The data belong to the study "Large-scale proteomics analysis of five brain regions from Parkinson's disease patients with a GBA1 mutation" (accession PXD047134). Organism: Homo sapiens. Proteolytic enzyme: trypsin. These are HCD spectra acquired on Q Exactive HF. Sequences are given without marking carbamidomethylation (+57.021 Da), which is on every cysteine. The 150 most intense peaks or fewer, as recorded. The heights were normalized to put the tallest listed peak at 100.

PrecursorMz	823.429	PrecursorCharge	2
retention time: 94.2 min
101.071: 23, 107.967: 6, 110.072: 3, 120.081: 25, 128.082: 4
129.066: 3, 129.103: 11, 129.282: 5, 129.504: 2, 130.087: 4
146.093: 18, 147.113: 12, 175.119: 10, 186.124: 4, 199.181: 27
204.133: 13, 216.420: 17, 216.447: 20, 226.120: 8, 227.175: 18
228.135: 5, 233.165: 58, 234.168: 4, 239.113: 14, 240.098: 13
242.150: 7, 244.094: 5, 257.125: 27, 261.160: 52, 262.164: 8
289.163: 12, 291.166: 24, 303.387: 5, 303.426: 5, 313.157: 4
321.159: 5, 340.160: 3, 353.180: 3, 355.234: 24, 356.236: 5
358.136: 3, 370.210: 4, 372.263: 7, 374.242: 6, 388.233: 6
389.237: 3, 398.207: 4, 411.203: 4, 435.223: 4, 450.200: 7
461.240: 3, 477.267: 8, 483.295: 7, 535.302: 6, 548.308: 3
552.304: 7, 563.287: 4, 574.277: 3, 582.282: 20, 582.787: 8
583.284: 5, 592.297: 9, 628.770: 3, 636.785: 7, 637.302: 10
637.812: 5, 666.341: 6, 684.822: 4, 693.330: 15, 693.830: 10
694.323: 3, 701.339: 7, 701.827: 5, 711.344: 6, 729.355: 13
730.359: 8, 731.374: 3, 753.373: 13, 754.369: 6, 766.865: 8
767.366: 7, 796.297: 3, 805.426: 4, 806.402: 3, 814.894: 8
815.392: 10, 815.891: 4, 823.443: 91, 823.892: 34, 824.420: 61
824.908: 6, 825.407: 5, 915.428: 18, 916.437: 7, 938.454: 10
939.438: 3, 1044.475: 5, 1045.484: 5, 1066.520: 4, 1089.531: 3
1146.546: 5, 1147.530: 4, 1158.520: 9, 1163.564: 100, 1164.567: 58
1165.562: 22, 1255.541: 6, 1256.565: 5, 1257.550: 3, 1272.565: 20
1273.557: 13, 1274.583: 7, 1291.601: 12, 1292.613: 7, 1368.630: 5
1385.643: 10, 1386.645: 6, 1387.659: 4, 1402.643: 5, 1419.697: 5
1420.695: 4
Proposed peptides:
1. LIQQPQNASMFVNR (confident, 99%)
Chemical formula: C71H116N22O21S; Theoretical neutral mass: 1644.8406 Da; Share of listed intensity explained: 35%; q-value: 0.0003; Source protein: 4-aminobutyrate aminotransferase, mitochondrial (ABAT, P80404); Residues: 115-128; Organism: Homo sapiens
Peak labels: 101.071 Imm-Q; 120.081 Imm-F; 175.119 y1; 199.181 a2; 227.175 b2; 289.163 y2; 340.160 int PQN; 355.234 b3; 356.236 b3 M+1; 370.210 int IQQ; 388.233 y3; 389.237 y3 M+1; 411.203 int PQNA; 483.295 b4; 535.302 y4; 582.282 y10++; 582.787 y10++ M+1; 583.284 y10++ M+2; 637.302 y11-H2O++; 637.812 y11-NH3++; 666.341 y5; 701.339 y12-H2O++; 701.827 y12-NH3++; 753.373 y6; 805.426 b7-NH3; 806.402 y7-H2O; 938.454 y8; 1066.520 y9; 1146.546 y10-NH3; 1163.564 y10; 1164.567 y10 M+1; 1165.562 y10 M+2; 1274.583 y11-NH3; 1402.643 y12-NH3; 1419.697 y12; 1420.695 y12 M+1